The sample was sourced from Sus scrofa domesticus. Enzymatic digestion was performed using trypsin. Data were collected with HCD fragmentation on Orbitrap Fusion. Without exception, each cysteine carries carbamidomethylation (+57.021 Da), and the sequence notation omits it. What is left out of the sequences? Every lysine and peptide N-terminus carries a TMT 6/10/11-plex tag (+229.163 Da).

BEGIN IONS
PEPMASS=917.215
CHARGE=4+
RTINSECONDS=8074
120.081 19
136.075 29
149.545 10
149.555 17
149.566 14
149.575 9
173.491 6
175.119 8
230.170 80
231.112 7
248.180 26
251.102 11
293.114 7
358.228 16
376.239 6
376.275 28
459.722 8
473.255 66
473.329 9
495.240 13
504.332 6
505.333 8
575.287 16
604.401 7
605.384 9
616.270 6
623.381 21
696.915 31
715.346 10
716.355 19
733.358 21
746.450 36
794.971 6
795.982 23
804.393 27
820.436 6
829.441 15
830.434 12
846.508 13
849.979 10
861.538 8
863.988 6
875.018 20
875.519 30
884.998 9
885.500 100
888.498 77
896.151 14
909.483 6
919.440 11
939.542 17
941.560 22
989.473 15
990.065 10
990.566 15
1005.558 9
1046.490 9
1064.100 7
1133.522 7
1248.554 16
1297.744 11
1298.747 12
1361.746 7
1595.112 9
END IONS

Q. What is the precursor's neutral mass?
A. (m/z − 1.00728) × 4 = 3664.831 Da.

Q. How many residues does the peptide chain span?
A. It has 28 residues.

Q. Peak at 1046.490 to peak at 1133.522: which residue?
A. A residue mass of 87.032, that of serine (S), matches the observed gap of 87.032.

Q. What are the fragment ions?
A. 376.275 -> y1, 504.332 -> y2, 605.384 -> y3, 888.498 -> y6, 623.381 -> y7++, 696.915 -> y8++, 746.450 -> y9++, 795.982 -> y10++, 846.508 -> y11++, 875.018 -> y12++, 939.542 -> y13++, 990.065 -> y14++, 575.287 -> b3, 733.358 -> b5, 804.393 -> b6, 989.473 -> b8, 1046.490 -> b9, 1133.522 -> b10, 1248.554 -> b11, 715.346 -> b5-H2O, 293.114 -> internal YE, 505.333 -> internal FK, 604.401 -> internal VFK, 120.081 -> imm. F, 136.075 -> imm. Y, 230.170 -> whole tag, 875.519 -> y12++ iso1, 990.566 -> y14++ iso1

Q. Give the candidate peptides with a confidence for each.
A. TEDGTANAGSDYEFTEGTVVFKPGETQK (confident)

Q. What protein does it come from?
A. Sodium/calcium exchanger 1 (SLC8A1, A0A0B8RS96), residues 448 to 475.